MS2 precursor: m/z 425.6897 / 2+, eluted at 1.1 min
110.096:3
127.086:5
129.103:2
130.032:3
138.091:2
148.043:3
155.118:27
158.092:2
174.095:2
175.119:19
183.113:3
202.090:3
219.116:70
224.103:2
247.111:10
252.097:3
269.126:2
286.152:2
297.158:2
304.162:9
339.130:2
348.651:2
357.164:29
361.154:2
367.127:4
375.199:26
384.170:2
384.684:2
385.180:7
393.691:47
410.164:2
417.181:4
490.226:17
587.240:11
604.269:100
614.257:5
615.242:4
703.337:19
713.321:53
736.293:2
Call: M(ox)VNDAER
Estimated probability: 99%
Could also be: none in contention
Modifications: oxidation on M1
Molecular formula: C32H55N11O14S
Monoisotopic mass: 849.3651 Da
Error: -0.3 ppm
Matched intensity: 67%
Bond coverage: 6 of 6
Measured neutral mass: 849.365 Da
Assigned peaks: 158.092 (y1-NH3), 175.119 (y1), 183.113 (b2-CH4SO), 219.116 (a2), 247.111 (b2), 286.152 (y2-H2O), 297.158 (b3-CH4SO), 304.162 (y2), 361.154 (b3), 375.199 (y3), 393.691 (prec-CH4SO++), 417.181 (prec-NH3++), 490.226 (y4), 587.240 (y5-NH3), 604.269 (y5), 703.337 (y6)

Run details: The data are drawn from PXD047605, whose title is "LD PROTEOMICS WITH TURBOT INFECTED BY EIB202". This sample is of Scophthalmus maximus origin. Sample details: material: liver lipid droplets; time: 48 hours post-injection; treatment: PBS injection (control). Proteolysis: trypsin. For these measurements the instrument was Q Exactive HF and fragmentation was done by HCD.